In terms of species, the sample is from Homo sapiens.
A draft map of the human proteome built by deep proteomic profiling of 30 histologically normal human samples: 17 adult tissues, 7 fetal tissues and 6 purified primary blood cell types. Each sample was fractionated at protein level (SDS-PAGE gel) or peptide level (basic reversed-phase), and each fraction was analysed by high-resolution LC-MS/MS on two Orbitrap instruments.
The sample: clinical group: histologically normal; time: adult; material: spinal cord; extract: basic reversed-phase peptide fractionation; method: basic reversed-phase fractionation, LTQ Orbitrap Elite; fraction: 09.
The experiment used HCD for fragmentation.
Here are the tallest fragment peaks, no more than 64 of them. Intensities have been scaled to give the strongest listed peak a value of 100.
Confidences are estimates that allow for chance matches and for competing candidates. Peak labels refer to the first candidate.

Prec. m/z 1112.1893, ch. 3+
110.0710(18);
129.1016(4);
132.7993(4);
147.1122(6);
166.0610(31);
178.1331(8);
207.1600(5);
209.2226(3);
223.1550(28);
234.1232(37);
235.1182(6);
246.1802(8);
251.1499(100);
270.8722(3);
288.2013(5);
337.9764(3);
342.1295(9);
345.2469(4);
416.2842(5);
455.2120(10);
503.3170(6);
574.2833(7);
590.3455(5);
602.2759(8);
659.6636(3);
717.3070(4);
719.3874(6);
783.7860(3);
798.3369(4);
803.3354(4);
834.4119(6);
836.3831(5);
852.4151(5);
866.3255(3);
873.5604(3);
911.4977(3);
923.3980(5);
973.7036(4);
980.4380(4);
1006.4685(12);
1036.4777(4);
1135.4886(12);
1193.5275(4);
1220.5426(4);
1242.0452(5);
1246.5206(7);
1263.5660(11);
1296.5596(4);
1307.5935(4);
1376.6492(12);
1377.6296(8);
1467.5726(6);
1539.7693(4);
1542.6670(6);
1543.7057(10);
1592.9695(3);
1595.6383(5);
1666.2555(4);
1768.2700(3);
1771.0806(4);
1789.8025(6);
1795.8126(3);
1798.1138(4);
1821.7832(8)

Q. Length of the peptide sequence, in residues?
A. 30 residues long.

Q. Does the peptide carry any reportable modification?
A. No, none.

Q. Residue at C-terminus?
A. K (lysine).

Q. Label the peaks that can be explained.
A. {"147.1122": "y1 +K", "246.1802": "y2 +V", "345.2469": "y3 +V", "416.2842": "y4 +A", "503.3170": "y5 +S", "590.3455": "y6 +S", "719.3874": "y7 +E", "834.4119": "y8 +D", "1006.4685": "y10 +GD", "1135.4886": "y11 +E", "1263.5660": "y12 +Q", "1376.6492": "y13 +L", "1789.8025": "y17", "1193.5275": "y22^2", "1242.0452": "y23^2 +P", "1542.6670": "y28^2", "251.1499": "b2 +LH", "852.4151": "b7", "923.3980": "b16^2", "1036.4777": "b18^2 +LL", "129.1016": "y1-18", "1246.5206": "y12-17", "223.1550": "a2", "235.1182": "internal HP", "342.1295": "internal PDE", "455.2120": "internal PDEL", "602.2759": "internal PDELF", "110.0710": "Imm-H"}

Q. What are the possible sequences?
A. LHPDELFPHGESWGDQLLQEGDDESSAVVK 0.99